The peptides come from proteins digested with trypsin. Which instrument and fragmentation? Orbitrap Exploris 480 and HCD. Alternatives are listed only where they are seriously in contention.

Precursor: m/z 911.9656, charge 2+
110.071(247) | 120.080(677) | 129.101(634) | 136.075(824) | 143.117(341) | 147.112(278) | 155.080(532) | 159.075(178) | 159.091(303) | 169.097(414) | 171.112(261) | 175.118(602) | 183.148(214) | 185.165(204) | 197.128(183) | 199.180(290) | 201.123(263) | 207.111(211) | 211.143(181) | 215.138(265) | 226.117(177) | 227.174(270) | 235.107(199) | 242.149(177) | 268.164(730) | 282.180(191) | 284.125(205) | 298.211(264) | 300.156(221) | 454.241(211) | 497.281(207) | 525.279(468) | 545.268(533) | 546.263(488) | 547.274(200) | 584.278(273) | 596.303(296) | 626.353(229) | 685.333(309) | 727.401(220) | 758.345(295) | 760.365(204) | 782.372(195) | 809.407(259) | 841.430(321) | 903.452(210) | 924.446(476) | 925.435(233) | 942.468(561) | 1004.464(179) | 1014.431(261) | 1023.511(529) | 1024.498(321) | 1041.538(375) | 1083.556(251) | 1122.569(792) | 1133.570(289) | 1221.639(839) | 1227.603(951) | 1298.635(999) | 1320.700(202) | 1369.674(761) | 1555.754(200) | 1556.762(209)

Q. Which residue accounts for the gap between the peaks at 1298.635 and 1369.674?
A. The gap amounts to 71.039; the matching residue is alanine (A) at residue mass 71.037.

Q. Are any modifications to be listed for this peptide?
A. None.

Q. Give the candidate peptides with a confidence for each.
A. PGLWAAGEVTGVTHGTNR
Estimated confidence: 99%
Could also be: none in contention

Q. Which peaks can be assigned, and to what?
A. 110.071 is immonium H, 143.117 is internal GL-CO, 155.080 is b2, 159.075 is internal TG, 159.091 is immonium W, 171.112 is internal GL, 175.118 is y1, 201.123 is internal VT, 268.164 is b3, 454.241 is b4, 497.281 is a5, 525.279 is b5, 685.333 is y6, 782.372 is b8, 841.430 is y8, 903.452 is precursor-NH3^2, 925.435 is y9-NH3, 942.468 is y9, 1041.538 is y10, 1227.603 is y12, 1298.635 is y13, 1369.674 is y14, 1555.754 is y15, 1556.762 is y15+i

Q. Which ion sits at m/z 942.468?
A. The annotation at m/z 942.468 is y9, which stands for the last 9 residues (TGVTHGTNR), charge 1+.

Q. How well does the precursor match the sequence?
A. The theoretical value, m/z 911.9634, yields a relative error of +2.4 ppm.

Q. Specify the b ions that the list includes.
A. b2, b3, b4, b5 and b8.

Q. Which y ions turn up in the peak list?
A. y1, y6, y8, y9, y10, y12, y13, y14 and y15.